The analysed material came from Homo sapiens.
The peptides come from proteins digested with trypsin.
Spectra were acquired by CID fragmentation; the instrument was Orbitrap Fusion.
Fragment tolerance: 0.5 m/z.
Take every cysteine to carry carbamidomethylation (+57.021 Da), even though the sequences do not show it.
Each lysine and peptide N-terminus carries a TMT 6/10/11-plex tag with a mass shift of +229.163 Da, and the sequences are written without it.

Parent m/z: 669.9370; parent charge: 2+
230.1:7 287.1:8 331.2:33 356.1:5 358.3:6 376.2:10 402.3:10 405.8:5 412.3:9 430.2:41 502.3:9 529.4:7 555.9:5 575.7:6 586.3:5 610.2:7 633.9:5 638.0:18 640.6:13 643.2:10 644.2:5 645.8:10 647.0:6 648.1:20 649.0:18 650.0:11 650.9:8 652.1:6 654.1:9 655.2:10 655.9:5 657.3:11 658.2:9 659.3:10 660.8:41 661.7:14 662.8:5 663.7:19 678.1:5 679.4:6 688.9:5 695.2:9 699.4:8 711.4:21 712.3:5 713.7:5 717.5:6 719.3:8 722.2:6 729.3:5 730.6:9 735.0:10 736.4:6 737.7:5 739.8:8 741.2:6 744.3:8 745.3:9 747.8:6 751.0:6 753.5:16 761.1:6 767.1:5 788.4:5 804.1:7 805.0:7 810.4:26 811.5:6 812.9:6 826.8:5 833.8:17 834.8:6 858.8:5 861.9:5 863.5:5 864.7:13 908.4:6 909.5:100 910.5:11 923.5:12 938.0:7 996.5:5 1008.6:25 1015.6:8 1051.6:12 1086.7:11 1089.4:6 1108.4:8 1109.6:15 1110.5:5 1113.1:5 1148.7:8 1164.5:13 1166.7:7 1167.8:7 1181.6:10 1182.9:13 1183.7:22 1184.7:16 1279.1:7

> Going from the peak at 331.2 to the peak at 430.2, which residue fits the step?
The difference is 99.0, which corresponds to valine (V), residue mass 99.1.

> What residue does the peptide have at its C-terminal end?
It is arginine (R).

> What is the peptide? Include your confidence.
TVPLAVLQLR (prob. 99%)

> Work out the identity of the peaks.
331.2 [b1]; 402.3 [a2]; 412.3 [b2-H2O]; 430.2 [b2]; 529.4 [y4]; 660.8 [parent-H2O++]; 699.4 [y6]; 711.4 [b5]; 712.3 [b5 M+1]; 810.4 [b6]; 811.5 [b6 M+1]; 909.5 [y8]; 910.5 [y8 M+1]; 923.5 [b7]; 1008.6 [y9]; 1051.6 [b8]

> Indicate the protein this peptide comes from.
Receptor-type tyrosine-protein phosphatase beta (PTPRB, P23467), residues 465 to 474.

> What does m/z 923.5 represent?
The ion observed at m/z 923.5 is b7. It represents the first 7 residues (TVPLAVL), charge 1+.

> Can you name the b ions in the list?
b1, b2, b5, b6, b7 and b8.

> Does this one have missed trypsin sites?
No missed sites.